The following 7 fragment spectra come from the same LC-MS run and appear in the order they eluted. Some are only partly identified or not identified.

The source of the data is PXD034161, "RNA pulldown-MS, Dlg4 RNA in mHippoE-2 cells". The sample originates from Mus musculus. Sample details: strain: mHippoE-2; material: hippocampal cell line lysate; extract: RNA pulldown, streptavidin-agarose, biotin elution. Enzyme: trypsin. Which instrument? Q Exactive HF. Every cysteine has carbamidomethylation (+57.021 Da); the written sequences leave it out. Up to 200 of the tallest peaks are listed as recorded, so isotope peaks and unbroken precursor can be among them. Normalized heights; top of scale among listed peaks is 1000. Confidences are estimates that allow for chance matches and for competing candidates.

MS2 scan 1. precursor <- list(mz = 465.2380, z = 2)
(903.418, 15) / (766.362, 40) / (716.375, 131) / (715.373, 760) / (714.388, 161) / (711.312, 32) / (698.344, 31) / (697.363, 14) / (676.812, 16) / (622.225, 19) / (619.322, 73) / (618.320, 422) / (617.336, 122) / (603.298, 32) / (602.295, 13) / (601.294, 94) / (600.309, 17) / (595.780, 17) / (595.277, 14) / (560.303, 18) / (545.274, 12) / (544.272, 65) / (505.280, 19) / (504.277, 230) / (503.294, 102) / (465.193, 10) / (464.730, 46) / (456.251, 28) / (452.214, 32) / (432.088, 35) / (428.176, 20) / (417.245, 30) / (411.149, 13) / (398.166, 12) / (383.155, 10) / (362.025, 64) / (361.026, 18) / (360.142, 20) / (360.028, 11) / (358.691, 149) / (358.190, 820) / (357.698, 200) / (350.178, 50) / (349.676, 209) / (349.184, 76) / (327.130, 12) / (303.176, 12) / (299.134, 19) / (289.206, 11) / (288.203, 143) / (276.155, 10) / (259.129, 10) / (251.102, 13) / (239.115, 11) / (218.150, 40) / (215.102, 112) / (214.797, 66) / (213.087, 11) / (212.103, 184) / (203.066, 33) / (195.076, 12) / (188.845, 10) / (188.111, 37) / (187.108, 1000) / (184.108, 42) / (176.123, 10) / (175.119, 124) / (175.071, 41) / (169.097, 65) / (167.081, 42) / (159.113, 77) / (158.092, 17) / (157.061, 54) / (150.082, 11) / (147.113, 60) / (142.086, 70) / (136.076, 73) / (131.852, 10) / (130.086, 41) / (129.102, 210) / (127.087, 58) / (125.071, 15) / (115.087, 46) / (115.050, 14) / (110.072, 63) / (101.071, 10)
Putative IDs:
1. DVPNSQ[Deamidated]LR	0.98
Share of listed intensity explained: 67%; Organism: Mus musculus; Observed mass: 928.461 Da
Annotated peaks: y1-NH3 = 158.092 | y1 = 175.119 | y1 13C = 176.123 | PN-CO internal = 184.108 | a2 = 187.108 | a2 13C = 188.111 | PN internal = 212.103 | b2 = 215.102 | y2 = 288.203 | y2 13C = 289.206 | PNS internal = 299.134 | y6-H2O^2+ = 349.184 | y6-NH3^2+ = 349.676 | y6-NH3^2+ 13C = 350.178 | y6^2+ = 358.190 | y6^2+ 13C = 358.691 | y3 = 417.245 | PNSQ[Deamidated] internal = 428.176 | y4 = 504.277 | y4 13C = 505.280 | y5-H2O = 600.309 | y5-NH3 = 601.294 | y5-NH3 13C = 602.295 | y5 = 618.320 | y5 13C = 619.322 | y6-H2O = 697.363 | y6-NH3 = 698.344 | y6 = 715.373 | y6 13C = 716.375

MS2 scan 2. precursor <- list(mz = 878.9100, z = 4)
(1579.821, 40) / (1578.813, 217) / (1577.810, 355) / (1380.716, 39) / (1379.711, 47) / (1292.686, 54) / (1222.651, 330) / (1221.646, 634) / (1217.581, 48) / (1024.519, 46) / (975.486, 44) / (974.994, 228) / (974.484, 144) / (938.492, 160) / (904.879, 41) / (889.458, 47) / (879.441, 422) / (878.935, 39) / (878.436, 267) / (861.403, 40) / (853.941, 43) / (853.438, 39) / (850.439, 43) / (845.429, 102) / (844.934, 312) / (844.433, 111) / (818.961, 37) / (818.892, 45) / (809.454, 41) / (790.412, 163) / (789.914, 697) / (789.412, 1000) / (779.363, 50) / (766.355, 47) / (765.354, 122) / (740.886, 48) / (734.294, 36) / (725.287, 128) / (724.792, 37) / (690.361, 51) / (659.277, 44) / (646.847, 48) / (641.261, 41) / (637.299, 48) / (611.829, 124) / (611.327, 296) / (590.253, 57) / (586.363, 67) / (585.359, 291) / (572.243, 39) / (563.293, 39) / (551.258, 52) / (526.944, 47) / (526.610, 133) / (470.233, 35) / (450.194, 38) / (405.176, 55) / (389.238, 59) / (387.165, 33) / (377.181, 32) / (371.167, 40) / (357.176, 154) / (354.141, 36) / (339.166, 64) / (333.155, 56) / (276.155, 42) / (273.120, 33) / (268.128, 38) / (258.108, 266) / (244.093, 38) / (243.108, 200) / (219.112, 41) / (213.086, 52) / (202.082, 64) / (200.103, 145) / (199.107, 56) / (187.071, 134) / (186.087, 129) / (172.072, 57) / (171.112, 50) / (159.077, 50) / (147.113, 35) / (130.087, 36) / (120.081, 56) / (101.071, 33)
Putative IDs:
1. N[Deamidated]AAFGQSGGANSDSNSVGNAQPTSAPSVESHPVLEK	0.85
Share of listed intensity explained: 80%; Organism: Mus musculus; Observed mass: 3511.611 Da
Annotated peaks: imm Q = 101.071 | imm F = 120.081 | y1-NH3 = 130.087 | y1 = 147.113 | a2 = 159.077 | PT-CO internal = 171.112 | GN internal = 172.072 | GQ internal = 186.087 | b2 = 187.071 | PT internal = 199.107 | AQ internal = 200.103 | NS internal = 202.082 | AF internal = 219.112 | GAN internal = 243.108 | b3 = 258.108 | GQS internal = 273.120 | y2 = 276.155 | FGQ internal = 333.155 | ESH internal = 354.141 | PTSA internal = 357.176 | GNAQ internal = 371.167 | a4 = 377.181 | b4-H2O = 387.165 | y3 = 389.238 | b4 = 405.176 | y15^3+ = 526.610 | y15^3+ 13C = 526.944 | b6-H2O = 572.243 | y5 = 585.359 | y5 13C = 586.363 | b6 = 590.253 | y11^2+ = 611.327 | y11^2+ 13C = 611.829 | y12^2+ = 646.847 | b7-H2O = 659.277 | y13^2+ = 690.361 | y14^2+ = 740.886 | y15^2+ = 789.412 | y15^2+ 13C = 789.914 | y15^2+ 13C2 = 790.412 | y7 = 809.454 | y16-H2O^2+ = 844.433 | y16-NH3^2+ = 844.934 | y16-NH3^2+ 13C = 845.429 | y16^2+ = 853.438 | y16^2+ 13C = 853.941 | y8 = 938.492 | y19^2+ = 974.484 | y19^2+ 13C = 974.994 | y11 = 1221.646 | y11 13C = 1222.651 | y12 = 1292.686 | y13 = 1379.711 | y13 13C = 1380.716 | y15 = 1577.810 | y15 13C = 1578.813 | y15 13C2 = 1579.821

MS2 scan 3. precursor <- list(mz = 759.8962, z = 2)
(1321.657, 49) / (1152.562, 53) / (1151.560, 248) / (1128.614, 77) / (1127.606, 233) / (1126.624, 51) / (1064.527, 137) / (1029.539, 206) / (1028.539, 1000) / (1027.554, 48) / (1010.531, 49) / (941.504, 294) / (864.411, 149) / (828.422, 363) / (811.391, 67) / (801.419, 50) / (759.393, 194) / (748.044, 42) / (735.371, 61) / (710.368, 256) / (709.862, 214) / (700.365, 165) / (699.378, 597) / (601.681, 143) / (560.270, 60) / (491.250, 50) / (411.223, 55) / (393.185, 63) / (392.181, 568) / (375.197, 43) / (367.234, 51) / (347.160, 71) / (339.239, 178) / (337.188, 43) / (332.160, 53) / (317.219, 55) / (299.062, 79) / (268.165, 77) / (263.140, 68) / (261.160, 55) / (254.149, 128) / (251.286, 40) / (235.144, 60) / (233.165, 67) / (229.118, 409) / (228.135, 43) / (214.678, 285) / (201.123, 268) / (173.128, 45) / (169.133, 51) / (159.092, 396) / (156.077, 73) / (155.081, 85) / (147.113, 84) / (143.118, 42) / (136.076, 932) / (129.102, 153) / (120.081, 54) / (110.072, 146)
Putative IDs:
1. DLYVSIQ[Deamidated]PVQEAR	0.50
2. DLYVSIQPVQ[Deamidated]EAR	0.45
Organism: Mus musculus; Observed mass: 1517.778 Da
Annotated peaks (best match): imm Y = 136.076 | a2 = 201.123 | VQ internal = 228.135 | b2 = 229.118 | YV-CO internal = 235.144 | YV internal = 263.140 | y3 = 375.197 | b3 = 392.181 | b3 13C = 393.185 | b4 = 491.250 | b5-H2O = 560.270 | y6 = 699.378 | y7-NH3 = 811.391 | y7 = 828.422 | y8 = 941.504 | y9-H2O = 1010.531 | y9 = 1028.539 | y9 13C = 1029.539 | y10 = 1127.606 | y10 13C = 1128.614

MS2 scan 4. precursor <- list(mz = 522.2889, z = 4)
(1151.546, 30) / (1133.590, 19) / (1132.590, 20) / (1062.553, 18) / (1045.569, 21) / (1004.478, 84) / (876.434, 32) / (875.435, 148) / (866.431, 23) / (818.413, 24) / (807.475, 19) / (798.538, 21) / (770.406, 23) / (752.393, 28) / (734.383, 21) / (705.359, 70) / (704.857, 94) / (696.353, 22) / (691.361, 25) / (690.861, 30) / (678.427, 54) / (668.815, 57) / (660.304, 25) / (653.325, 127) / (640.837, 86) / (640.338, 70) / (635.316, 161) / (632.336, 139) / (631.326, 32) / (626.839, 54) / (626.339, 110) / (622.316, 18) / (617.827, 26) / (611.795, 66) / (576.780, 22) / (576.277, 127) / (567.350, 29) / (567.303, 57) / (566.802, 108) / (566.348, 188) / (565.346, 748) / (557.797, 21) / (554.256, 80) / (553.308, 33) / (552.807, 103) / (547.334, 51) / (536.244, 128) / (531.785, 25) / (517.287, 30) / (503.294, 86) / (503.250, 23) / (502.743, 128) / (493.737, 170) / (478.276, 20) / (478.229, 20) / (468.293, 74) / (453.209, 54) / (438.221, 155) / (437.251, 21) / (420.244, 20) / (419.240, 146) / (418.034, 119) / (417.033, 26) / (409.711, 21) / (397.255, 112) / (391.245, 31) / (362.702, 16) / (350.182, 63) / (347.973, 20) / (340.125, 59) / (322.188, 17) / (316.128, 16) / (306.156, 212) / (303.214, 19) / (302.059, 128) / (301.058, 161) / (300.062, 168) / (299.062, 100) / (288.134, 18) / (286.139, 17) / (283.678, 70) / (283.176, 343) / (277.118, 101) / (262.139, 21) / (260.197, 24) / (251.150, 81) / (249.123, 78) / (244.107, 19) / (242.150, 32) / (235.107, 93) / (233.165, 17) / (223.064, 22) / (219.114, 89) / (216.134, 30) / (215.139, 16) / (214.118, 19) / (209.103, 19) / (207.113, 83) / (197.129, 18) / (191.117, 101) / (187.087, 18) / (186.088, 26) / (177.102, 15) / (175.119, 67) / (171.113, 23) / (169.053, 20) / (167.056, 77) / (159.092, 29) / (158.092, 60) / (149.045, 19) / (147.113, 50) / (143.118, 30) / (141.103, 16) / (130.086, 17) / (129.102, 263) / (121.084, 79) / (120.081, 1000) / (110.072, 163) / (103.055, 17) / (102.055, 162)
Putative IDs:
1. FSKN[Deamidated]GKDLGLAFEIPAHIK	0.95
Share of listed intensity explained: 50%; Organism: Mus musculus; Observed mass: 2085.126 Da
Annotated peaks: imm E = 102.055 | imm H = 110.072 | imm F = 120.081 | imm F 13C = 121.084 | y1-H2O = 129.102 | y1-NH3 = 130.086 | y1 = 147.113 | a2 = 207.113 | b2 = 235.107 | GLA internal = 242.150 | y2 = 260.197 | y5^2+ = 283.176 | y5^2+ 13C = 283.678 | DLG internal = 286.139 | PAH internal = 306.156 | AHI internal = 322.188 | y3 = 397.255 | IPAH internal = 419.240 | IPAH internal 13C = 420.244 | y4 = 468.293 | b4 = 478.229 | b11-H2O^2+ = 557.797 | y5 = 565.346 | y5 13C = 566.348 | b11^2+ = 566.802 | b11^2+ 13C = 567.303 | y5 13C2 = 567.350 | b12-H2O^2+ = 631.326 | b12^2+ = 640.338 | b12^2+ 13C = 640.837 | y6 = 678.427 | b13^2+ = 704.857 | b13^2+ 13C = 705.359 | b14-H2O^2+ = 752.393 | y7 = 807.475 | b11 = 1132.590 | b11 13C = 1133.590

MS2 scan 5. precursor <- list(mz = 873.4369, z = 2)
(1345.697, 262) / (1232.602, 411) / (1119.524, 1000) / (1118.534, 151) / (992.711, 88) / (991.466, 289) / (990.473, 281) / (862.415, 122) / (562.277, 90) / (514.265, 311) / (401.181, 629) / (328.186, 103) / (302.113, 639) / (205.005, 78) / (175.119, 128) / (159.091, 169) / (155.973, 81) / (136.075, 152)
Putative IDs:
1. WDVLIQQ[Deamidated]ATQCLNR	0.55
2. WDVLIQ[Deamidated]QATQCLNR	0.40
Organism: Mus musculus; Observed mass: 1744.859 Da
Annotated peaks (best match): imm W = 159.091 | y1 = 175.119 | b2 = 302.113 | DVL internal = 328.186 | b3 = 401.181 | b4 = 514.265 | y4 = 562.277 | y7 = 862.415 | y8 = 991.466 | y9 = 1119.524 | y10 = 1232.602 | y11 = 1345.697

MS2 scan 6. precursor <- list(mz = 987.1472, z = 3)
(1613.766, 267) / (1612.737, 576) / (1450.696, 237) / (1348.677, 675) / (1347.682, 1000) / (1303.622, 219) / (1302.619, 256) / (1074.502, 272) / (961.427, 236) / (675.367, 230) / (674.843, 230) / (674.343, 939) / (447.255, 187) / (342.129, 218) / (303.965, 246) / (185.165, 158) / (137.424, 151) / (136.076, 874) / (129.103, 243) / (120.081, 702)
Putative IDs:
1. KLMSDPDSSIIDFYPEDFAIDLN[Deamidated]GKK	0.35
Observed mass: 2958.420 Da
Annotated peaks: imm F = 120.081 | y1-H2O = 129.103 | imm Y = 136.076 | PED internal = 342.129 | y4 = 447.255 | y12^2+ = 674.343 | y12^2+ 13C = 674.843 | y6 = 675.367 | b9 = 961.427 | b10 = 1074.502 | b12 = 1302.619 | b12 13C = 1303.622 | y12 = 1347.682 | y12 13C = 1348.677 | b14 = 1612.737

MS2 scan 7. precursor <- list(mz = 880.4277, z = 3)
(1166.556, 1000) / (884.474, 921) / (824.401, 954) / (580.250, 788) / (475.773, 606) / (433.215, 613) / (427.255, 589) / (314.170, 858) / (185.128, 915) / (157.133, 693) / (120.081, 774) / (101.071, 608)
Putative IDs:
1. AIELLM[Oxidation]ETAEVEQN[Deamidated]GGLFIMNGSR	0.85
Share of listed intensity explained: 75%; Organism: Mus musculus; Observed mass: 2638.261 Da
Annotated peaks: imm Q = 101.071 | imm F = 120.081 | a2 = 157.133 | b2 = 185.128 | b3 = 314.170 | b4 = 427.255 | y4 = 433.215 | y7 = 824.401 | y11 = 1166.556